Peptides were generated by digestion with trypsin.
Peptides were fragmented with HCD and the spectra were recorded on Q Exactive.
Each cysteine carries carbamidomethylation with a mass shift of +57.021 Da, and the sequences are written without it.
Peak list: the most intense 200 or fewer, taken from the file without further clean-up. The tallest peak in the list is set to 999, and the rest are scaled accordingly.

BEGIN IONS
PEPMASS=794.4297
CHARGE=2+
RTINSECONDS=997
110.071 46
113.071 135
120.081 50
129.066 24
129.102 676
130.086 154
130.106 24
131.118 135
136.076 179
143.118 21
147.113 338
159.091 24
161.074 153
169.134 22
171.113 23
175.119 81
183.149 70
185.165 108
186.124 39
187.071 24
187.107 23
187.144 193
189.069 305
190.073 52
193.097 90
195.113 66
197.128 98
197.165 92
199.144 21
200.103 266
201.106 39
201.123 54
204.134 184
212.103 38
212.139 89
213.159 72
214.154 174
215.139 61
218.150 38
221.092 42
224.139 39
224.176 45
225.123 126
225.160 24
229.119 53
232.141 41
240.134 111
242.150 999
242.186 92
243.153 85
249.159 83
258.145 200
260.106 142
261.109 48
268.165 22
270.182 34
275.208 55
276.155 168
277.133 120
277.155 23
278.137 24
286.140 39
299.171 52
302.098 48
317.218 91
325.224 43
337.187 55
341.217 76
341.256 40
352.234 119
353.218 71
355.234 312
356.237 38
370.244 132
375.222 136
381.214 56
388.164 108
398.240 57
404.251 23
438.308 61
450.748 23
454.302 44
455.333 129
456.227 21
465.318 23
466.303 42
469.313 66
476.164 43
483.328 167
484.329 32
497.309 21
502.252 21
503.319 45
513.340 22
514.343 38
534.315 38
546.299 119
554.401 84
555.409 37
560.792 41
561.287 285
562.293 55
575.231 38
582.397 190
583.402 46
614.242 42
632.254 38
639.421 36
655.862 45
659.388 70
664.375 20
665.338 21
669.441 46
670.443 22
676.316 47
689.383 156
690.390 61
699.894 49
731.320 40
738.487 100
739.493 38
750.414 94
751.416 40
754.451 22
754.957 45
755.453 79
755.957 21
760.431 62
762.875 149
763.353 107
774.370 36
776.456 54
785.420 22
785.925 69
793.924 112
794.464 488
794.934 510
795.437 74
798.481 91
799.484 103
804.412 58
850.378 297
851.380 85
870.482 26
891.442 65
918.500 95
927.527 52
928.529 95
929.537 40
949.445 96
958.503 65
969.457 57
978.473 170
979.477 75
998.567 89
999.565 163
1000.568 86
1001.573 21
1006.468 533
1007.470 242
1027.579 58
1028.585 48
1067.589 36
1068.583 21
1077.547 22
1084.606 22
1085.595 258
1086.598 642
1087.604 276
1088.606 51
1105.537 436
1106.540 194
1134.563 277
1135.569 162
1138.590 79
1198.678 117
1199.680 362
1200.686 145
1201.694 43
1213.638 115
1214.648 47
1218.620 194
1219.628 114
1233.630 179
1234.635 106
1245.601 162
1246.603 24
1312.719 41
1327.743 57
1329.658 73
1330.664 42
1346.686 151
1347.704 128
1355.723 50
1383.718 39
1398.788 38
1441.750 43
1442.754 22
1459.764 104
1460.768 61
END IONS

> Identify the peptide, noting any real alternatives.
{"KLQIVGVSSDGEVEK": "99%"}

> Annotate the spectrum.
* 129.102 = y1-H2O
* 130.086 = y1-NH3
* 130.106 = y1-H2O 13C
* 147.113 = y1
* 224.176 = b2-H2O
* 225.160 = b2-NH3
* 242.186 = b2
* 258.145 = y2-H2O
* 270.182 = int(IVG)
* 276.155 = y2
* 277.155 = y2 13C
* 286.140 = int(GEV)
* 302.098 = int(DGE)
* 341.217 = int(QIV)
* 352.234 = b3-H2O
* 353.218 = b3-NH3
* 355.234 = int(LQI)
* 356.237 = int(LQI) 13C
* 370.244 = b3
* 375.222 = y3
* 398.240 = int(QIVG)
* 454.302 = int(LQIV)
* 455.333 = a4
* 465.318 = b4-H2O
* 466.303 = b4-NH3
* 483.328 = b4
* 484.329 = b4 13C
* 554.401 = a5
* 555.409 = a5 13C
* 561.287 = y5
* 562.293 = y5 13C
* 582.397 = b5
* 583.402 = b5 13C
* 639.421 = b6
* 676.316 = y6
* 738.487 = b7
* 739.493 = b7 13C
* 763.353 = y7
* 785.420 = prec-H2O^2
* 785.925 = prec-NH3^2
* 850.378 = y8
* 851.380 = y8 13C
* 949.445 = y9
* 1006.468 = y10
* 1007.470 = y10 13C
* 1027.579 = b10
* 1028.585 = b10 13C
* 1084.606 = b11
* 1105.537 = y11
* 1106.540 = y11 13C
* 1213.638 = b12
* 1214.648 = b12 13C
* 1218.620 = y12
* 1219.628 = y12 13C
* 1312.719 = b13
* 1329.658 = y13-NH3
* 1330.664 = y13-NH3 13C
* 1346.686 = y13
* 1441.750 = b14
* 1442.754 = b14 13C
* 1459.764 = y14
* 1460.768 = y14 13C

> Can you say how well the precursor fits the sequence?
The calculated value is m/z 794.4331, and the resulting error is -4.2 ppm.